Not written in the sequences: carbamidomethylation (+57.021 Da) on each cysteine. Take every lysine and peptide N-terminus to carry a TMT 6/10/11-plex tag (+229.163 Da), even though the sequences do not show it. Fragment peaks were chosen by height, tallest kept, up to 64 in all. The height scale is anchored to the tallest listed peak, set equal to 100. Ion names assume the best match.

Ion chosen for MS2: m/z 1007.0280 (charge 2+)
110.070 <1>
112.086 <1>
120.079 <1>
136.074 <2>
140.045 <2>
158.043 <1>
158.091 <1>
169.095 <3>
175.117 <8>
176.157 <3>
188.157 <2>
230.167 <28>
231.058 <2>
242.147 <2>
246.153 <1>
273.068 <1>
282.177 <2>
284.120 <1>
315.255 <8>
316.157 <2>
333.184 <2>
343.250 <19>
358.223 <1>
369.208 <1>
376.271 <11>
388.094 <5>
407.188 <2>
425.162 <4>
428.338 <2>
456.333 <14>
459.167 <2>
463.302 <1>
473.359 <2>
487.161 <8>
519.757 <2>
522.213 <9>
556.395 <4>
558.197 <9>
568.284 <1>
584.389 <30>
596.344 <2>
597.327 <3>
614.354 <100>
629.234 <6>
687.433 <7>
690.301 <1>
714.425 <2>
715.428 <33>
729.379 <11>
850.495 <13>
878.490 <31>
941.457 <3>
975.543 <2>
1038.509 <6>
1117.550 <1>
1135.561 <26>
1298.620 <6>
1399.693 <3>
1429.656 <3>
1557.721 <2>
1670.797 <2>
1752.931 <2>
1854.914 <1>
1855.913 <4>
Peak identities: 175.117 y_1 +R, 246.153 y_2 +A, 333.184 y_3 +S, 614.354 y_6 +PAI, 729.379 y_7 +D, 941.457 y_9 +PD, 1038.509 y_10 +P, 519.757 y_10²⁺, 1135.561 y_11 +P, 568.284 y_11²⁺, 1298.620 y_12 +Y, 1429.656 y_13 +M, 1557.721 y_14 +Q, 1670.797 y_15 +L, 343.250 b_1 +L, 456.333 b_2 +L, 584.389 b_3 +Q, 715.428 b_4 +M, 878.490 b_5 +Y, 975.543 b_6 +P, 1399.693 b_10, 158.091 y_1-NH3, 316.157 y_3-NH3, 596.344 y_6-H2O, 597.327 y_6-NH3, 1117.550 y_11-H2O, 315.255 a_1, 428.338 a_2, 556.395 a_3, 687.433 a_4, 850.495 a_5, 169.095 internal PA, 231.058 internal DD, 242.147 internal LQ, 282.177 internal PAI, 284.120 internal DPA, 369.208 internal PAIS, 407.188 internal PPPD, 425.162 internal PPDD, 522.213 internal PPPDD, 112.086 immonium R-NH3, 136.074 immonium Y, 230.167 tag ion
Candidate sequences:
#1 LLQMYPPPDDPAISAR | 99%
Modified residues: only the fixed ones
Formula: C88[13C]4H146N21[15N]O26S
Calculated monoisotopic mass: 2012.0604 Da
Error: -9.4 ppm
Protein match: AP-2 complex subunit alpha (NEMVEDRAFT_v1g236331, A7RH33)
Organism: Nematostella vectensis
Observed mass: 2012.041 Da
Order not fixed by the main ion series: P8-D9, P11-I13

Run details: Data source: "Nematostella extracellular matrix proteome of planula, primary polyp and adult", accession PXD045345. Taxon: Nematostella vectensis. Recorded for this sample: material: decellularized mesoglea (extracellular matrix). The sample was digested using trypsin. Instrument: Q Exactive.